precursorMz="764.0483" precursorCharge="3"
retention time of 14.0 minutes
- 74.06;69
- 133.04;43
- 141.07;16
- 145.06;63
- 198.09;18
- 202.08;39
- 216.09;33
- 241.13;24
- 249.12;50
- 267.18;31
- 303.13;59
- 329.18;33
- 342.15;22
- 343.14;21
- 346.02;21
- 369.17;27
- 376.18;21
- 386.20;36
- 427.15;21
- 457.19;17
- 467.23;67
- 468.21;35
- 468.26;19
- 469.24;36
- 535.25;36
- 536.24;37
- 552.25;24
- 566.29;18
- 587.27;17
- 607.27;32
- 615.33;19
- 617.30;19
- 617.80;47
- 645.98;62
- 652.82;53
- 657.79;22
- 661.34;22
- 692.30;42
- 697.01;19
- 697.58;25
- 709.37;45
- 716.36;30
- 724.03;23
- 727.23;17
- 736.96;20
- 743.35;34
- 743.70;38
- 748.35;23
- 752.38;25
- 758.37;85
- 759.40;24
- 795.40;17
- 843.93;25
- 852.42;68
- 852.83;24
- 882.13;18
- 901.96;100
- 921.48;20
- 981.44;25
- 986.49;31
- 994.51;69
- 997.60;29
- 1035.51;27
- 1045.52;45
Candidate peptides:
* SGGTGQVNTALAGAATKGPGESGSSK (0.90)
PTMs: none; Precursor error: +1.5 ppm; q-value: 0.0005; From protein: Golgi associated RAB2B interactor family member 3 (GARIN3, A0A9L0SY79); Position in protein: 340-365; Order taken from the database: S1-G2, G5-Q6, T9-A10, G13-T16, K17-G18, P19-S25
What each peak is:
y1^2+	74.06
b2	145.06
b3	202.08
b4	303.13
b5-18	342.15
y10^2+	467.23
b7	587.27
y14^2+	617.30
y15^2+	652.82
y16^2+	709.37
y8	748.35
parent-17^3+	758.37
y18^2+	795.40
y19-17^2+	843.93
y19^2+	852.42
y20^2+	901.96
b11	986.49
y22^2+	994.51

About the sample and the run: The material is from Equus caballus. Sample conditions: material: spermatozoa; method: reversed-phase UHPLC, positive ESI, Q-TOF, auto MS/MS, label-free. Protein cleavage by trypsin. Acquired with CID fragmentation.